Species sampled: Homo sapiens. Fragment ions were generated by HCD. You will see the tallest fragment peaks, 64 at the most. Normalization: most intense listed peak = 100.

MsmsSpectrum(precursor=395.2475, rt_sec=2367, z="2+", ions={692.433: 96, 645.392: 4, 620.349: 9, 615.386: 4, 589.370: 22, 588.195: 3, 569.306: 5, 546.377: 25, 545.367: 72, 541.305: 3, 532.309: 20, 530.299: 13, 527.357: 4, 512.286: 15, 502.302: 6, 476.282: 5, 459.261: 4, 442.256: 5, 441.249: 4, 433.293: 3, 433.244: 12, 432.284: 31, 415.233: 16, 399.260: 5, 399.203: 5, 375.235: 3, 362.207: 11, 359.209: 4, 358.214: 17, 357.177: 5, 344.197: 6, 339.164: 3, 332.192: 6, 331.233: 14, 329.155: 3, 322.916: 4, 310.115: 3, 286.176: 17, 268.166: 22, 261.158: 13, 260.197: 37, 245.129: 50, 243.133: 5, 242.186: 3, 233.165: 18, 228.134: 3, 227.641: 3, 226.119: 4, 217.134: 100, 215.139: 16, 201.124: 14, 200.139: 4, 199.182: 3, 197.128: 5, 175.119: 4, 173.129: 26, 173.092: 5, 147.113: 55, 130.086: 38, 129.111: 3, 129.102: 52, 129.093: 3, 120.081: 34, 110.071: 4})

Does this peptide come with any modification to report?
None.

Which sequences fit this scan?
PFLTALK
Confidence: 0.99
Alternative assignments: none

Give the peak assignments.
Imm-F: 120.081
y1-18: 129.102
y1-17: 130.086
y1: 147.113
int TA: 173.092
int LT-18: 197.128
int LT: 215.139
a2: 217.134
int FL-28: 233.165
y2-18: 242.186
b2: 245.129
y2: 260.197
int FL: 261.158
int LTA-18: 268.166
int LTA: 286.176
y3: 331.233
int FLT-18: 344.197
b3: 358.214
int FLT: 362.207
int LTAL: 399.260
y4: 432.284
int FLTA: 433.244
b4-18: 441.249
b4: 459.261
a5: 502.302
b5-18: 512.286
y5-18: 527.357
b5: 530.299
y5: 545.367
y6: 692.433